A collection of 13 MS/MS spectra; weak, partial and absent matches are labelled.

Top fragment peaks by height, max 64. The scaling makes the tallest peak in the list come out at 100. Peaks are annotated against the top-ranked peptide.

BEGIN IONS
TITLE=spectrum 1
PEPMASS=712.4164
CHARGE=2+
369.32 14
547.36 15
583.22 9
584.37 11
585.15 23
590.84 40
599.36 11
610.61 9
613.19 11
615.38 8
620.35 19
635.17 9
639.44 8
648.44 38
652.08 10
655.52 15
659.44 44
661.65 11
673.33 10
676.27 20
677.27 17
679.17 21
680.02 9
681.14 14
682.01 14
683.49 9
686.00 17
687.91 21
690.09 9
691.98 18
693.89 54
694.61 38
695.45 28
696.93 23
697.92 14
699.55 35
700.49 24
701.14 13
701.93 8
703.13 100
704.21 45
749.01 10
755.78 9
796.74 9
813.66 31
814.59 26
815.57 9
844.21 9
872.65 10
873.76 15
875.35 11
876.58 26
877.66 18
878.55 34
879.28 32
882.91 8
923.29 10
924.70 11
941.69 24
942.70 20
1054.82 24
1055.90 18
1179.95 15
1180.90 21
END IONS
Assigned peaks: b(4) 369.32, y(4) 547.36, b(6) 610.61, y(11)++ 655.52, prec-H2O++ 703.13, y(6) 813.66, b(8) 876.58, b(8) iso1 877.66, y(7) 941.69, y(8) 1054.82, y(8) iso1 1055.90, b(10) 1179.95
Candidate: LAALIQHEFRPK as its M+1 isotope (secure)
Formula: C66H107N19O16

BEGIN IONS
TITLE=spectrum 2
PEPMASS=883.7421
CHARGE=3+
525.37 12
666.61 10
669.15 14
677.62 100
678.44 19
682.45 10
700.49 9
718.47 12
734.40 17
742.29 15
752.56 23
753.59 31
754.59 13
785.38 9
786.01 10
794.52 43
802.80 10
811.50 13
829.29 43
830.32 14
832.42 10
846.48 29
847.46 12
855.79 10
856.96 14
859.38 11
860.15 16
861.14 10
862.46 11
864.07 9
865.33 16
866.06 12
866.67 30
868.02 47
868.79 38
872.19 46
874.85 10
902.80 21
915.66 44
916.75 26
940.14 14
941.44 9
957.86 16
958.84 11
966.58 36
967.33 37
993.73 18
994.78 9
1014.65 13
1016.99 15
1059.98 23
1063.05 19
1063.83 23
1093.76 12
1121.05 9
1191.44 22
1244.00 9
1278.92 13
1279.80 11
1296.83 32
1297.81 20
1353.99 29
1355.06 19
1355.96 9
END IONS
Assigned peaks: y(4) 525.37, y(11)++ 677.62, b(8)-H2O 700.49, b(8) 718.47, y(12)++ 742.29, y(6) 752.56, b(16)++ 811.50, y(14)++ 829.29, b(9) 846.48, b(9) iso1 847.46, b(17)++ 868.02, y(15)++ 902.80, y(7) 915.66, y(7) iso1 916.75, y(16)++ 966.58, b(10) 993.73, b(10) iso1 994.78, y(18)++ 1059.98, b(13) 1296.83, b(13) iso1 1297.81, y(11) 1353.99, y(11) iso1 1355.06
Candidate: N[+0.9840]GNSSASVQFSSEPNNLYNLNTYK (favoured); alternatively NGN[+0.9840]SSASVQFSSEPNNLYNLNTYK (outside chance)

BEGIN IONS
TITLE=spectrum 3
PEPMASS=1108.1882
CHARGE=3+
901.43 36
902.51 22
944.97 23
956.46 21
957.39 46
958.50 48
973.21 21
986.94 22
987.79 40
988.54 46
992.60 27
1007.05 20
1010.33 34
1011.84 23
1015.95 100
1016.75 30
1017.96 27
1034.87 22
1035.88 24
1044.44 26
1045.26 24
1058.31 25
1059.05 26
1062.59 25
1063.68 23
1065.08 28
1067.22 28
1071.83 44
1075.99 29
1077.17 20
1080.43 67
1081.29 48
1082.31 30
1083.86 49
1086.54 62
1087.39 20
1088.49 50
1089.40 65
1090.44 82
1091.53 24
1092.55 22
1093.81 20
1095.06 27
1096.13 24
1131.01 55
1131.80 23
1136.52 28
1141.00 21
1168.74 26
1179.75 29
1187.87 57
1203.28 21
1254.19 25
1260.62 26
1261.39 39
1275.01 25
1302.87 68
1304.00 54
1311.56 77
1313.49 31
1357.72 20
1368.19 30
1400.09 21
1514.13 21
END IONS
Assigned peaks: y(16)++ 901.43, y(18)++ 987.79, b(18)++ 992.60, y(19)++ 1015.95, b(9)-H2O 1044.44, b(9) 1062.59, y(20)++ 1080.43, y(21)++ 1131.01, y(22)++ 1187.87, y(23)++ 1261.39, y(24)++ 1311.56, b(25)++ 1357.72, y(25)++ 1368.19
Candidate: ISEEEITFLTEGGDPYSDEAAQALM[+15.9949]HPN[+0.9840]LK (uncertain); alternatively ISEEEITFLTEGGDPYSDEAAQ[+0.9840]ALM[+15.9949]HPNLK (outside chance)

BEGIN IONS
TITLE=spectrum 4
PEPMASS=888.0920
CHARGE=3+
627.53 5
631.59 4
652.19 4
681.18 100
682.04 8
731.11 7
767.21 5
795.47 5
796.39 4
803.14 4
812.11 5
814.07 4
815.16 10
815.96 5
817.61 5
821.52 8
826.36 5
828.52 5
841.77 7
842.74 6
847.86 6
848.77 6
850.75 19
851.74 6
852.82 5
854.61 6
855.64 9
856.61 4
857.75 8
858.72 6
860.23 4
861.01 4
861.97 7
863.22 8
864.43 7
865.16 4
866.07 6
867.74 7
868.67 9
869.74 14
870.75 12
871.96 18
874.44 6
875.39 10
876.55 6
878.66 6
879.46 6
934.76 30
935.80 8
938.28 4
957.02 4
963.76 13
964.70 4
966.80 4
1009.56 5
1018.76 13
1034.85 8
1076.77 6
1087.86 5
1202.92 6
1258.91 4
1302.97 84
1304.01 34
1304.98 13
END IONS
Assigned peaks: nothing assigned
Candidate: unknown

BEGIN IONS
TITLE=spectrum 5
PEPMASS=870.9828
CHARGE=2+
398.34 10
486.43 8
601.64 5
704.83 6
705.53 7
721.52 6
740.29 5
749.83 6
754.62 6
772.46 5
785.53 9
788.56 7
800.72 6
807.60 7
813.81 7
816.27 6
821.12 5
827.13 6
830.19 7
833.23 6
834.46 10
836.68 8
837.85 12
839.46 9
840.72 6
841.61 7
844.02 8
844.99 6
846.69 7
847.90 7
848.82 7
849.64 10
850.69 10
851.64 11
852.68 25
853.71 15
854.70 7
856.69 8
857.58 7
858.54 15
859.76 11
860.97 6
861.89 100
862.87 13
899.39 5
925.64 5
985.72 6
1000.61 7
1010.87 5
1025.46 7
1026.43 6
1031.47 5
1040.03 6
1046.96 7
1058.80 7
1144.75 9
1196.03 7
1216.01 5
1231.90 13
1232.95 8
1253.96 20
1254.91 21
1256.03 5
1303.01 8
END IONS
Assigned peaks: y(7)-H2O 754.62, y(7) 772.46, b(9)-NH3 836.68, prec-H2O++ 861.89, y(9) 1000.61, y(11) 1144.75, y(12) 1231.90, y(12) iso1 1232.95, y(13) 1303.01
Candidate: QPVIASSGLDSLSQPIK as its M+1 isotope (uncertain)

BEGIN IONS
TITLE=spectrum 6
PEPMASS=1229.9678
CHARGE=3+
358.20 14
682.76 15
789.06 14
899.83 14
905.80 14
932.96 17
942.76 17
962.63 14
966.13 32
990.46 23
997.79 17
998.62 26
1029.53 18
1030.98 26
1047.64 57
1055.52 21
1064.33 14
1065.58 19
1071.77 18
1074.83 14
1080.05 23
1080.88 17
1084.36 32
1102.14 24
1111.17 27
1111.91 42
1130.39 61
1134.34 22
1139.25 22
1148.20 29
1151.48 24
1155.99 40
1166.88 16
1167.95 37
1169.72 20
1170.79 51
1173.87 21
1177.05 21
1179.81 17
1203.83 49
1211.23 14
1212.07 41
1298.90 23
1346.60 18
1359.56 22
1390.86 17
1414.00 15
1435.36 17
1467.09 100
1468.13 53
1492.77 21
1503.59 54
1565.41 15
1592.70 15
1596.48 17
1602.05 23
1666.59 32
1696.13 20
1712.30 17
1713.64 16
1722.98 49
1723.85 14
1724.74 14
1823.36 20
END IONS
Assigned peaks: y(6) 682.76, y(9) 997.79, b(10)-H2O 1074.83, b(11)-H2O 1203.83, y(11) 1212.07, y(12) 1298.90, y(14) 1467.09, y(14) iso1 1468.13, b(29)++ 1503.59, b(31)-H2O++ 1592.70, b(33)-H2O++ 1713.64, y(17) 1823.36
Candidate: KEPLVVEEPAEVTASDAVLDQPASTLDAEPVELPK as its M+1 isotope (outside chance); alternatively KEPLVVEEPAEVTASDAVLDQ[+0.9840]PASTLDAEPVELPK (outside chance)

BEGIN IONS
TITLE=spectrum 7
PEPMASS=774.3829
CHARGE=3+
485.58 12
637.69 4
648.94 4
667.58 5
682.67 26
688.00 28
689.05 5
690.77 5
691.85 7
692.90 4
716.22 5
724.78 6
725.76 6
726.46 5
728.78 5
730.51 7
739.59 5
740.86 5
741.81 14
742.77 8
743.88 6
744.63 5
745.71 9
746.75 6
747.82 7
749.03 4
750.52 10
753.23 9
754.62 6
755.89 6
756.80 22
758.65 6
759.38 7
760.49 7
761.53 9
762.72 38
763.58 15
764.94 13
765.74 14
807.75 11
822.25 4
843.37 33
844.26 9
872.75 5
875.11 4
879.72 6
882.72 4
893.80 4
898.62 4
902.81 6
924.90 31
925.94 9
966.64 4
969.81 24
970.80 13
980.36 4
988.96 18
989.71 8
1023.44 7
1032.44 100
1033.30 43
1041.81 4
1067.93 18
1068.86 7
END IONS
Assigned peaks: y(16)++ 807.75, y(17)++ 843.37, y(18)++ 924.90, y(19)++ 988.96, y(20)++ 1032.44, y(21)++ 1067.93
Candidate: WASQYAASTAEGKPPAEPSMLK as its M+1 isotope (uncertain)

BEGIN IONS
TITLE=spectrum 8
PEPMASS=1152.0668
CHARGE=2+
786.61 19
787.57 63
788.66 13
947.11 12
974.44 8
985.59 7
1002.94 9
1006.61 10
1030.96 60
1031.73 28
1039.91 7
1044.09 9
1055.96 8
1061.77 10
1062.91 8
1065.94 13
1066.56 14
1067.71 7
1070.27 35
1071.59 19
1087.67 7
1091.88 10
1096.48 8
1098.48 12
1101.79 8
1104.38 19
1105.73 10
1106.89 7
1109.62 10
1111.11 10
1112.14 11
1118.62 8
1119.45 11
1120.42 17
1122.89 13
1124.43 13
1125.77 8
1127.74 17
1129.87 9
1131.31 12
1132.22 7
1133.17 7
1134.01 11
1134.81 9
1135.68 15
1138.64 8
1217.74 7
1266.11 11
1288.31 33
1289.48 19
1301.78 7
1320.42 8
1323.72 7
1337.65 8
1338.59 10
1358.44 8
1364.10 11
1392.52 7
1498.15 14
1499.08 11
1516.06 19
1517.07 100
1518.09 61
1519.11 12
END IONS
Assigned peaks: b(7) 786.61, y(7) 787.57, y(7) iso1 788.66, y(11) 1217.74, b(14) 1516.06, y(14) 1517.07, y(14) iso1 1518.09
Candidate: LLSEEDVPTTSETLPEDDLAK as its M+1 isotope (outside chance)

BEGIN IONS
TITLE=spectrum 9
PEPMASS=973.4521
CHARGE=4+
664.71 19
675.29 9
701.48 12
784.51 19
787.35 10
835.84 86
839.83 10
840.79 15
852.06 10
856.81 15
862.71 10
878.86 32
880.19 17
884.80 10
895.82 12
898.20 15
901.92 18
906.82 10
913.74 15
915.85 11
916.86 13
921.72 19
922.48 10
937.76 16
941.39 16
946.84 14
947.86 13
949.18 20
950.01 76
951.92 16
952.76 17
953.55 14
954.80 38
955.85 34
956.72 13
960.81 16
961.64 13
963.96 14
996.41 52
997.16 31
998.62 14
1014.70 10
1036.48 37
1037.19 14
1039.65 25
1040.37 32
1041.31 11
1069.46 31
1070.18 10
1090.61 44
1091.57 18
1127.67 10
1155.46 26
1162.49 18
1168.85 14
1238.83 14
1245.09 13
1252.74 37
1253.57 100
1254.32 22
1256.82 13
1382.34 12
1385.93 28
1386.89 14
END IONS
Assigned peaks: b(7) 784.51, y(23)+++ 835.84, y(24)+++ 878.86, y(8) 937.76, b(17)++ 950.01, y(18)++ or b(9)-H2O 996.41, b(18)++ 998.62, b(9) 1014.70, y(9) or y(28)+++ 1036.48, y(19)++ 1040.37, y(29)+++ 1069.46, y(20)++ 1090.61, b(10) 1127.67, y(21)++ 1155.46, y(23)++ 1253.57, b(11) 1256.82, y(25)++ 1382.34
Candidate: EEEPAEVETLEEPVETSPVDEQ[+0.9840]AAM[+15.9949]PVEVPEQHAK as its M+1 isotope (uncertain); alternatively EEEPAEVETLEEPVETSPVDEQAAM[+15.9949]PVEVPEQ[+0.9840]HAK as its M+1 isotope (outside chance); alternatively EEEPAEVETLEEPVETSPVDEQAAM[+15.9949]PVEVPEQHAK as its M+2 isotope (outside chance)

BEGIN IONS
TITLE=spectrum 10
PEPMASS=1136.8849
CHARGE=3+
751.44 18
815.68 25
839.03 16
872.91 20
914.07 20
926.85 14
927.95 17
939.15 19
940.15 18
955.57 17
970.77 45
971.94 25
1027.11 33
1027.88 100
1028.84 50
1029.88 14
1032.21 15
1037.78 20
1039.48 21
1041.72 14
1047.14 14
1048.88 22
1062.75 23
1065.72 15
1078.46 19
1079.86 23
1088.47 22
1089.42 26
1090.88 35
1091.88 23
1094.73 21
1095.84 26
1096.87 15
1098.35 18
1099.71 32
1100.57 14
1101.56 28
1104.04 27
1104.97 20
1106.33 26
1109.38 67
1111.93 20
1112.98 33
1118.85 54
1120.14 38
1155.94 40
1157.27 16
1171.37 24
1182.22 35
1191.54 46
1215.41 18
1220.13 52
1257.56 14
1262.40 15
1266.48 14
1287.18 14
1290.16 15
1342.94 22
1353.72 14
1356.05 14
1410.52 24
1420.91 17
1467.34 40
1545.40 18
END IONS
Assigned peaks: y(9) 970.77, y(9) iso1 971.94, b(18)++ 1027.11, y(10) 1027.88, y(10) iso1 1028.84, b(9)-H2O 1041.72, y(21)++ 1047.14, b(19)++ 1062.75, y(12) or b(21)++ 1155.94, b(22)-H2O++ 1182.22, y(14) 1356.05, y(28)++ 1467.34
Candidate: VVEM[+15.9949]QEVLDQQHAEEAAEAEGAGPVALISNTR as its M+1 isotope (uncertain); alternatively VVEM[+15.9949]Q[+0.9840]EVLDQQHAEEAAEAEGAGPVALISNTR (outside chance); alternatively VVEM[+15.9949]QEVLDQQ[+0.9840]HAEEAAEAEGAGPVALISNTR (outside chance); alternatively VVEM[+15.9949]QEVLDQ[+0.9840]QHAEEAAEAEGAGPVALISNTR (outside chance)

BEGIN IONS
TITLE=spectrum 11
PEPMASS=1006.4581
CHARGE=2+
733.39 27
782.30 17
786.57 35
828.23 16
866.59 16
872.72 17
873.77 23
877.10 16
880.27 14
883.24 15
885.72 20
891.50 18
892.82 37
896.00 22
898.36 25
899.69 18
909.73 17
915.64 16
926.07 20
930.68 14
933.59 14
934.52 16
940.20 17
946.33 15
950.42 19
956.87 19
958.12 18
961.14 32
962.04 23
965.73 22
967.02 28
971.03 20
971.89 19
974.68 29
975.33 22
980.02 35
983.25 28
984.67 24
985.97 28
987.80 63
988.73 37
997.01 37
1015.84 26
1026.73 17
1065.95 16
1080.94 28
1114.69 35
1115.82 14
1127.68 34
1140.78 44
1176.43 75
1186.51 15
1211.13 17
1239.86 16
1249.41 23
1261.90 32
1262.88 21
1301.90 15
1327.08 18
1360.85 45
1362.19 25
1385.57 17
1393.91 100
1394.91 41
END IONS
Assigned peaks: b(6)-H2O 733.39, y(6) 786.57, y(14)++ 892.82, b(7) 898.36, y(8) 1015.84, y(9) 1114.69, y(9) iso1 1115.82, y(10) 1261.90, y(10) iso1 1262.88, y(11) 1360.85
Candidate: EVMEM[+31.9898]VM[+15.9949]VTQYFDTLK (outside chance); alternatively EVM[+31.9898]EMVM[+15.9949]VTQYFDTLK (outside chance)

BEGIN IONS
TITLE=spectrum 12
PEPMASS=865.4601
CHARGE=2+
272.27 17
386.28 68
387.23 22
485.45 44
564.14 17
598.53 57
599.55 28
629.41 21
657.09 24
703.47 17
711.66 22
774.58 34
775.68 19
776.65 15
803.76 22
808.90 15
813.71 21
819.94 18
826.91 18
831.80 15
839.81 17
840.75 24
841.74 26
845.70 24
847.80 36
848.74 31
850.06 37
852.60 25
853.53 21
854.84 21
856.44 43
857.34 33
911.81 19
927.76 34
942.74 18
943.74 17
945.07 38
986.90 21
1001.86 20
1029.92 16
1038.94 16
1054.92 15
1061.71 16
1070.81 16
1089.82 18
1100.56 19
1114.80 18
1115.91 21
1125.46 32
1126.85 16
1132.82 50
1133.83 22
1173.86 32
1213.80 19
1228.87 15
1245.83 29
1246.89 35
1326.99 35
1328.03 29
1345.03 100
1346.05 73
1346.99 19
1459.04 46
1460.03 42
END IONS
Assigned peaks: y(2) or b(3) 272.27, y(3) 386.28, y(3) iso1 387.23, y(4) 485.45, y(5) 598.53, y(5) iso1 599.55, y(6) 711.66, b(7) 803.76, y(7) 840.75, prec-H2O++ 856.44, y(8) 927.76, b(10)-H2O 1114.80, b(10) 1132.82, b(10) iso1 1133.83, b(11) 1245.83, b(12)-H2O 1326.99, b(12)-H2O iso1 1328.03, b(12) 1345.03, b(12) iso1 1346.05, y(12) 1459.04, y(12) iso1 1460.03
Candidate: GTIEW[+31.9898]AISELIVNPR (favoured)

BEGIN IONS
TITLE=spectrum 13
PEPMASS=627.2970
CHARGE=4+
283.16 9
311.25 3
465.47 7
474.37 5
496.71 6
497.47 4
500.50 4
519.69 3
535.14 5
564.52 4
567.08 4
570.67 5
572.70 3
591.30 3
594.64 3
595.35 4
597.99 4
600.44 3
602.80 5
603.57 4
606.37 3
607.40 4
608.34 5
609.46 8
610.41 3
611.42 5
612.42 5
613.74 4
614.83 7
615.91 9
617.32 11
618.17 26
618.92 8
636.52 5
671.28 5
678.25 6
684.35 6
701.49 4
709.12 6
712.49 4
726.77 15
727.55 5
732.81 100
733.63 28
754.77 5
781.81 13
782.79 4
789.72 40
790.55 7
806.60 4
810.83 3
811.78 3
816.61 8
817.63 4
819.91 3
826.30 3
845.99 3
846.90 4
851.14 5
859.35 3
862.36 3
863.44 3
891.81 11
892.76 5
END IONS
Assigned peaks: b(4) 496.71, y(21)+++ 732.81, b(7) or y(22)+++ 781.81, y(7) 789.72, y(7) iso1 790.55, y(17)++ 891.81
Candidate: YFANDLGSGSHVHMSLWEGGVNK as its M+1 isotope (probable)
Formula: C111H161N31O34S

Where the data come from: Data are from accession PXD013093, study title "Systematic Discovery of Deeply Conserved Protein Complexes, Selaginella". Origin (species): Selaginella moellendorffii. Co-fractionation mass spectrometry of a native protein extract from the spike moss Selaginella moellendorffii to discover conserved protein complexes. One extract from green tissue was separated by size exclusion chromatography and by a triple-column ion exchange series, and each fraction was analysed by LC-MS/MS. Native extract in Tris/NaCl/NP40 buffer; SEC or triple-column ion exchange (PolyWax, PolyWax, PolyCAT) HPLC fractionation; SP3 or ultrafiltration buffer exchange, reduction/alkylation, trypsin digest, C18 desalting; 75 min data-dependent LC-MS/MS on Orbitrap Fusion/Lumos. The digest was prepared with trypsin. Instrument = Orbitrap Fusion Lumos. The fragment scans are low resolution (about ±0.5 m/z).